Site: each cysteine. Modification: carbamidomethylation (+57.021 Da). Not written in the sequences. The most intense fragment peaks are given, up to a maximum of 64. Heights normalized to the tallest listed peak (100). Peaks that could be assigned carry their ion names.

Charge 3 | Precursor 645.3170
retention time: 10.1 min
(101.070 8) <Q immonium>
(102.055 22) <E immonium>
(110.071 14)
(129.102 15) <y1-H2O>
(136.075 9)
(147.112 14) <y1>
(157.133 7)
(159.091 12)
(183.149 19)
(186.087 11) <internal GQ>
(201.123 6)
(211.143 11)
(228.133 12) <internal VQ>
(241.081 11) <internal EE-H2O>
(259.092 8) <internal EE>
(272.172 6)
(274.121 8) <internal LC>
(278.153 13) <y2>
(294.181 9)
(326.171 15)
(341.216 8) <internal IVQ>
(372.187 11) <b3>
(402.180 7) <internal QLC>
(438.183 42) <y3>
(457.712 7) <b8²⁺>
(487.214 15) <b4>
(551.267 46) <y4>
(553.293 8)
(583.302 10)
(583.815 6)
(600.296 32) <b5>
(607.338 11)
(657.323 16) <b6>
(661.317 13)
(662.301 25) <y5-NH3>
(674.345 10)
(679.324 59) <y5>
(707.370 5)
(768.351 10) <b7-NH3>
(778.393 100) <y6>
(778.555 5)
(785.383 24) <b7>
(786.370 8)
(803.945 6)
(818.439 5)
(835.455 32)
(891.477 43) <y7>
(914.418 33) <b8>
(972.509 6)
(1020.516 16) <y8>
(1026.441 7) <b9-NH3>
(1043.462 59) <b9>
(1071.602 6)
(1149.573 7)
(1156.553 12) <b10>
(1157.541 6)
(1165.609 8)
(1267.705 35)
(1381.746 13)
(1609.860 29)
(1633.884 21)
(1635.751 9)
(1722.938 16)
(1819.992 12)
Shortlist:
- KNEDLGQEEIVQLCMK	99%
Modified residues: only the fixed ones | Molecular formula: C80H136N22O29S2 | Mass error: +0.3 ppm | Explained intensity: 64% | Bonds covered: 13 of 15 | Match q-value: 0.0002 | Neutral mass: 1932.929 Da

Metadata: The sample: material: cells. Proteolytic enzyme: trypsin. Source instrument: Orbitrap Fusion Lumos.